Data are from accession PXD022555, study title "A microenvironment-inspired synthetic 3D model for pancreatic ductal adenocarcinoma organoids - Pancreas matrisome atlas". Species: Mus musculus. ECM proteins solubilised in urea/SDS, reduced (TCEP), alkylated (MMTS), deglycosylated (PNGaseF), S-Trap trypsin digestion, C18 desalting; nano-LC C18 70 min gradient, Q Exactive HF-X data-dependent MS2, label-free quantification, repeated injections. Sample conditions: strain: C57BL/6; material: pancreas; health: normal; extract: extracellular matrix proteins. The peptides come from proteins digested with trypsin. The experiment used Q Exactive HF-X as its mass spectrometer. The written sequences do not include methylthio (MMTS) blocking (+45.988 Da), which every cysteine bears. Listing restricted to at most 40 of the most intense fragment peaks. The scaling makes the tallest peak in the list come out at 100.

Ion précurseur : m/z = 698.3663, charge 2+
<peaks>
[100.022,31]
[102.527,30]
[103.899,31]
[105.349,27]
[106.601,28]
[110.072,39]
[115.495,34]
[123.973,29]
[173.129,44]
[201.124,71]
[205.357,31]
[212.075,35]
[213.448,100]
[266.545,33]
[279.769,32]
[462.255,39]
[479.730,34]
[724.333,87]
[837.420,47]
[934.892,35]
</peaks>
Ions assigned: 724.333 = y(6); 201.124 = b(2); 837.420 = y(7); 173.129 = a(2); 462.255 = y(4)
Best hit: LSSTGLICIDSLK
Match confidence: 0.90
Mass error: +2.2 ppm | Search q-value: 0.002 | Protein match: Fibrillin-2 (Fbn2, Q61555) | Residues: 876-888 | Organism: Mus musculus | Order not shown by the fragments: L1-S2, S3-L6, C8-I9, D10-K13